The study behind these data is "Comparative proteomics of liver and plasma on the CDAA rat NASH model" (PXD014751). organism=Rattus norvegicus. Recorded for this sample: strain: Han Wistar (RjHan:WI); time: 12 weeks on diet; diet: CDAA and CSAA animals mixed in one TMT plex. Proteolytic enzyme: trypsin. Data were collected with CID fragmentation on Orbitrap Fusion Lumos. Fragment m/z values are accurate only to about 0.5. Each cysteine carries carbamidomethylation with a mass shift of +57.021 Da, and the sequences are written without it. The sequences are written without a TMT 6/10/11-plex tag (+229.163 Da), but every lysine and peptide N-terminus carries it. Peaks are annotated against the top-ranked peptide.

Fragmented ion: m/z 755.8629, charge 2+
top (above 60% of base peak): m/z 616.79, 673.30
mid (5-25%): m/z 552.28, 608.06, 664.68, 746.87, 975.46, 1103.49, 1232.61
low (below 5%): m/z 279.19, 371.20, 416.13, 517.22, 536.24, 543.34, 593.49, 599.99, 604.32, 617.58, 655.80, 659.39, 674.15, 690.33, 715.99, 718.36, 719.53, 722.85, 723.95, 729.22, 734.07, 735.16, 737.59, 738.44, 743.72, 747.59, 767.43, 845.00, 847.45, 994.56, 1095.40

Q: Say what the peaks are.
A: 279.19 is y2; 536.24 is y4; 517.22 is b3; 604.32 is b4; 718.36 is b5; 847.45 is b6; 975.46 is b7; 1103.49 is b8; 1232.61 is b9; 746.87 is p-H2O^2; 719.53 is b5 13C

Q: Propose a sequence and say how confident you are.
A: DATSNEQQELF (prob. 0.99)

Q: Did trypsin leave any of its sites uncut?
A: It has none.

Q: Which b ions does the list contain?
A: b3, b4, b5, b6, b7, b8 and b9.